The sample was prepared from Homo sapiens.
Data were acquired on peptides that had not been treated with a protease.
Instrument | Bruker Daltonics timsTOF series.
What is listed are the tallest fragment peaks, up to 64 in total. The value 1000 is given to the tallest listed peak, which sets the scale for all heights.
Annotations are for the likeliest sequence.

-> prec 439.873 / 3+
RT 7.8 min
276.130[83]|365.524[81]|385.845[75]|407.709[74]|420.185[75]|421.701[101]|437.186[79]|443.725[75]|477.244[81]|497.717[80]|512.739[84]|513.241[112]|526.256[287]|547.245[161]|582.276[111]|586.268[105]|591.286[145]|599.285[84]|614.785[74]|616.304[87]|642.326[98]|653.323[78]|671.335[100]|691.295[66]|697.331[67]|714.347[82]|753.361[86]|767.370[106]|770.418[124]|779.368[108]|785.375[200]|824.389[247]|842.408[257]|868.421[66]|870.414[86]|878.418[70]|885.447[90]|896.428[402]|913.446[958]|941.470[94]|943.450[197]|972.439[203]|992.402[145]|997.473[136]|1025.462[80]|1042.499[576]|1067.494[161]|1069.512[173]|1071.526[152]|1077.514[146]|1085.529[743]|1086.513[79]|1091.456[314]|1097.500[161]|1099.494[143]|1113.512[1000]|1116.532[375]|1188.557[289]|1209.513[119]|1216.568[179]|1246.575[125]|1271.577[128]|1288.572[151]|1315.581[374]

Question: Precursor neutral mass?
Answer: In daltons, 1316.597, from (m/z − 1.00728) × 3.

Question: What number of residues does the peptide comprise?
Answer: Residue count: 11.

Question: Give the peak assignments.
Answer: {"276.130": "y2", "421.701": "b7^2", "512.739": "b9-H2O^2", "513.241": "b9-NH3^2", "582.276": "b5-NH3", "599.285": "b5", "614.785": "y10-H2O^2", "824.389": "b7-H2O", "842.408": "b7", "885.447": "a8", "896.428": "b8-NH3", "913.446": "b8", "972.439": "y8-NH3", "1025.462": "b9-NH3", "1042.499": "b9", "1085.529": "a10", "1099.494": "y9-H2O", "1113.512": "b10", "1246.575": "y10"}

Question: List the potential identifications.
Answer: AEQNRKDAEAW
Confidence in the match: 99%
Other contenders: none

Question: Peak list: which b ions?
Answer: b5, b7, b8, b9 and b10.

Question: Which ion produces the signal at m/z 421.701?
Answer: m/z 421.701 is assigned as b7^2, that is, the first 7 residues (AEQNRKD), charge 2+.